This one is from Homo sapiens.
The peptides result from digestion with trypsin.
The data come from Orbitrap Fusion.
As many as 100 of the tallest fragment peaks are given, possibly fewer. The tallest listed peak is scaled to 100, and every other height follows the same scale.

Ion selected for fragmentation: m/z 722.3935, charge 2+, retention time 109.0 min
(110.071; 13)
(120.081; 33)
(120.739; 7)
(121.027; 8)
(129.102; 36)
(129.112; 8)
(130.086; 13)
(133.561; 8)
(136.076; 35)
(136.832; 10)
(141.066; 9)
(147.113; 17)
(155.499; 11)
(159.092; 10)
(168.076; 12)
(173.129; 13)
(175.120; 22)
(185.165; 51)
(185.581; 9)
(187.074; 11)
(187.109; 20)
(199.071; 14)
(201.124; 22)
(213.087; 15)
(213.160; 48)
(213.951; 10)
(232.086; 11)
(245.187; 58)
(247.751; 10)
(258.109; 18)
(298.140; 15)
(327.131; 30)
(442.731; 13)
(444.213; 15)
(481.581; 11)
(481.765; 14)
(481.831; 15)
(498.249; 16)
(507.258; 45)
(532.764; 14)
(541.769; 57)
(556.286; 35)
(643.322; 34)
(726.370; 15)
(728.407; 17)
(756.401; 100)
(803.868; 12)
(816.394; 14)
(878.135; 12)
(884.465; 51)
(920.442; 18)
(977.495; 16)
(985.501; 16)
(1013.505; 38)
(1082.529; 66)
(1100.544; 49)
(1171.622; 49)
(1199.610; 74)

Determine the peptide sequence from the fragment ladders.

From precursor m/z 722.3935 and charge 2+, the neutral mass comes to 1442.772 Da.

b ladder (N-terminus first), start = proton (1.007):
b(n) 556.286: +555.279 = a gap (residues unknown)
b(n) 643.322: +87.036 = S
b(n) 756.401: +113.079 = L/I
b(n) 884.465: +128.064 = Q
b(n) 1013.505: +129.040 = E
b(n) 1100.544: +87.039 = S
b(n) 1199.610: +99.066 = V
Going from the last b ion to the whole peptide (MH+ minus water): 226.16 = maybe L/I + L/I

Putting the steps together: {555.279}SLQESV{226.16}. This is not a full sequence. L is written for L/I.

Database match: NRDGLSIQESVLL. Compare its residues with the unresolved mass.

555.279 Da is NRDGL, whose residues add up to 555.277.
226.16 Da is LL, whose residues add up to 226.168.
Calculated mass 1442.773 Da; observed 1442.772 Da.

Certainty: 99%
Assigned peaks: 173.129 (int. LS-CO); 185.165 (int. VL-CO); 187.109 (int. SV); 201.124 (int. LS); 213.160 (int. VL); 245.187 (y2); 258.109 (int. QE); 442.731 (b8^2); 444.213 (int. QESV); 498.249 (b9-H2O^2); 507.258 (b9^2); 541.769 (b10-H2O^2); 556.286 (b5); 643.322 (b6); 728.407 (a7); 756.401 (b7); 884.465 (b8); 1013.505 (b9); 1082.529 (b10-H2O); 1100.544 (b10); 1199.610 (b11)